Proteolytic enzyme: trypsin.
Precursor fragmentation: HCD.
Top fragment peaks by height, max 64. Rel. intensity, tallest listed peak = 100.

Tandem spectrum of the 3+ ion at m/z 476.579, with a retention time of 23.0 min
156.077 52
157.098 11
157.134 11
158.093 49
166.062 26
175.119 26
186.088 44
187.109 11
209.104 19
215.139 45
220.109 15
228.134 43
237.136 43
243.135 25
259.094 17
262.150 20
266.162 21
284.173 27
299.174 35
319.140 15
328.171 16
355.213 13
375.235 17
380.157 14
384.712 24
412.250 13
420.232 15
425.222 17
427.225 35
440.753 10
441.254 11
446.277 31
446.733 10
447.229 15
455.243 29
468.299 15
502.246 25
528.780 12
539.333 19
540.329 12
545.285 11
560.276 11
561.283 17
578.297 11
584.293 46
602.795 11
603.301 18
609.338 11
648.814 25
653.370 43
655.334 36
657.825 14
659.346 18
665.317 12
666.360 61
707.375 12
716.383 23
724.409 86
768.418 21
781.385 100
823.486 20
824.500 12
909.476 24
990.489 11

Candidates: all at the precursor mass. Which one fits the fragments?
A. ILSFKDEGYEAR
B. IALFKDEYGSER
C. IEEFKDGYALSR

C, i.e. IEEFKDGYALSR. Looking at matched b and y ions, we get 2 for A, 2 for B and 12 for C.

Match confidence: very strong, 99%
Annotated peaks:
y1	175.119
y2	262.150
y3	375.235
y4	446.277
y5	609.338
y6	666.360
y7	781.385
y8	909.476
y8^2	455.243
y9^2	528.780
y11^2	657.825
b2	243.135
y1-NH3	158.093
y8-NH3^2	446.733
y10-H2O^2	584.293
y11-H2O^2	648.814
a2	215.139